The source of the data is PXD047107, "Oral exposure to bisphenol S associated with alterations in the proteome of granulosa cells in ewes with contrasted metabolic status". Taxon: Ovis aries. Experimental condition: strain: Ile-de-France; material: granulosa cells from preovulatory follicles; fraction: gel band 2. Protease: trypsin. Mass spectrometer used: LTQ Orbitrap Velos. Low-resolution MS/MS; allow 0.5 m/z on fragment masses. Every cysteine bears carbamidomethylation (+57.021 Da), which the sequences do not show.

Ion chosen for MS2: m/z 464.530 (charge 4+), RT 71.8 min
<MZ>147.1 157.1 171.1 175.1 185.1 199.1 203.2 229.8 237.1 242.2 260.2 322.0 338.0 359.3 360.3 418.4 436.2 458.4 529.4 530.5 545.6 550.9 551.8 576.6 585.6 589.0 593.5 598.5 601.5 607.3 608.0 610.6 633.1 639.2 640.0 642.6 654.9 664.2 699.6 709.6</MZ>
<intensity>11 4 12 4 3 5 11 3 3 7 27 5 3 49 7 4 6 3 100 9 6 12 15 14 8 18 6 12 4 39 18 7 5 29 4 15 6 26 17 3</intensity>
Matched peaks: 147.1 [y1 +K], 260.2 [y2 +L], 359.3 [y3 +V], 458.4 [y4 +V], 229.8 [y4^2+], 529.4 [y5 +A], 642.6 [y6 +I], 551.8 [y14^3+], 203.2 [b2 +TT], 550.9 [b9^2+], 607.3 [b10^2+ +L], 664.2 [b11^2+ +I], 699.6 [b12^2+ +A], 242.2 [y2-18], 185.1 [b2-18], 598.5 [b10-18^2+], 654.9 [b11-18^2+], 175.1 [a2], 360.3 [y3 M+1], 530.5 [y5 M+1]
Proposed sequence: TTVHFNRPFLIAVVLK
ID confidence: 0.99
Competing matches: none
Molecular formula: C89H143N23O20
Explained intensity: 69%
Protein match: Uncharacterized protein (LOC101116892, A0AC11BCX1)
Residues: 440-455
Species: Ovis aries
Neutral mass: 1854.091 Da